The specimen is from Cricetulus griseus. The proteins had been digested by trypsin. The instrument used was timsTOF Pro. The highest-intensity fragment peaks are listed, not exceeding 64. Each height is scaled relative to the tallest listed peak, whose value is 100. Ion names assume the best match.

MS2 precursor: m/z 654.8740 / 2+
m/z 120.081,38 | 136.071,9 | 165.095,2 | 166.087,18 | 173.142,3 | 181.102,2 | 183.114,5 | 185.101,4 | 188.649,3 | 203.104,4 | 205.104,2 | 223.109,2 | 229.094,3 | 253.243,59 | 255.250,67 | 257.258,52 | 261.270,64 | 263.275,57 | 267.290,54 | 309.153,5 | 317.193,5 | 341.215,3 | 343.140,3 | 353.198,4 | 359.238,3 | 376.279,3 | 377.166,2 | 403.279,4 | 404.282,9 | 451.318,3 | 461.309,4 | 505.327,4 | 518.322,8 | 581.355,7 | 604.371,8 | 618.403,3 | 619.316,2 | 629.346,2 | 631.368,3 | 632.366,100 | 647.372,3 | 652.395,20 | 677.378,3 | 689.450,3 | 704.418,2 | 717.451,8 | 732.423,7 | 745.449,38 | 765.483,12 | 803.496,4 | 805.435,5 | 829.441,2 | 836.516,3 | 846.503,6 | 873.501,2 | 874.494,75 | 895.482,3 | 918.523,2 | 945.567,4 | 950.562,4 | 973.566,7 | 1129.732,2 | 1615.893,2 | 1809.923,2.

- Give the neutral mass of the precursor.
  The value is 1307.733 Da, the product of (m/z − 1.00728) and 2.

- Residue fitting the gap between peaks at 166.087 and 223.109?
  The match is glycine (G): gap 57.022, residue mass 57.021.

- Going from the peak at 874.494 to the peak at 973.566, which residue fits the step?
  Peak-to-peak difference 99.072; matches valine (V), residue mass 99.068.

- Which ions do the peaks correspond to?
  632.366 [b4], 874.494 [b6], 120.081 [imm. F], 745.449 [b5], 166.087 [y1], 404.282 [b1], 604.371 [a4], 518.322 [b3], 973.566 [b7], 846.503 [a6], 461.309 [b2], 945.567 [a7], 677.378 [y6], 229.094 [internal-GGN], 223.109 [y2]

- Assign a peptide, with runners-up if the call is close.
  [TMTpro]-VGGNIEVLGF
Conf.: 99%